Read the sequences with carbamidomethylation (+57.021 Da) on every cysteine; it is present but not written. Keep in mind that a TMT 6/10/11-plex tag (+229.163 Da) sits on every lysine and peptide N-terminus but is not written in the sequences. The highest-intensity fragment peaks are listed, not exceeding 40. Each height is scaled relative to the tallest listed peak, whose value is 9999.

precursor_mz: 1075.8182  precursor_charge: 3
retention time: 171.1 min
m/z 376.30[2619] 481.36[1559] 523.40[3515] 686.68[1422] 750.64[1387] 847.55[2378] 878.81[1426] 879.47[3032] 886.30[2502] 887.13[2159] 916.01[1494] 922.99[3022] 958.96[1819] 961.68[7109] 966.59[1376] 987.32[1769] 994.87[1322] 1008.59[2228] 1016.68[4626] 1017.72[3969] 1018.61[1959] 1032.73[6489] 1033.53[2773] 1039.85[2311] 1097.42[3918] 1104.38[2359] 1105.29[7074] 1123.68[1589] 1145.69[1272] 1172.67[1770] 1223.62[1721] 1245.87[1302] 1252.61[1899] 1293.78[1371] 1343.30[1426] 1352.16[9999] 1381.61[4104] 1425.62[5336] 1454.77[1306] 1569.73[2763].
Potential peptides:
#1 YDSGQDLDEEGMNM[Oxidation]GDFDPNNIFK (50%)
#2 YDSGQDLDEEGM[Oxidation]NMGDFDPNNIFK (35%)
The site of the modification is ambiguous.
Protein: DnaJ homolog subfamily C member 7 (DNAJC7, Q99615)
Ions assigned, taking the likeliest candidate: {"1352.16": "b22++", "961.68": "y6", "1425.62": "b23++", "1381.61": "b10", "523.40": "y2", "922.99": "y14++", "1569.73": "b12", "376.30": "y1", "847.55": "y5-NH3", "1008.59": "b7", "1252.61": "b9", "1172.67": "b19-H2O++", "987.32": "y15++", "1223.62": "y8 or y19++", "1123.68": "b8", "481.36": "y6++", "916.01": "b14++", "1343.30": "b22-H2O++", "750.64": "y4"}

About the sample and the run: This one is from Homo sapiens. Sample conditions: run type: fraction series; strain: Jurkat; material: cells; health: T-cell acute lymphoblastic leukemia cell line; time: 4 hours; tmt channels: vehicle (DMSO) x3, ALV1 1 µM, ALV2 1 µM; fraction: 22. The protease here was trypsin. Mass spectrometer: Orbitrap Fusion Lumos. Fragmentation method: CID. Fragment masses are of low resolution, good to about 0.5 m/z.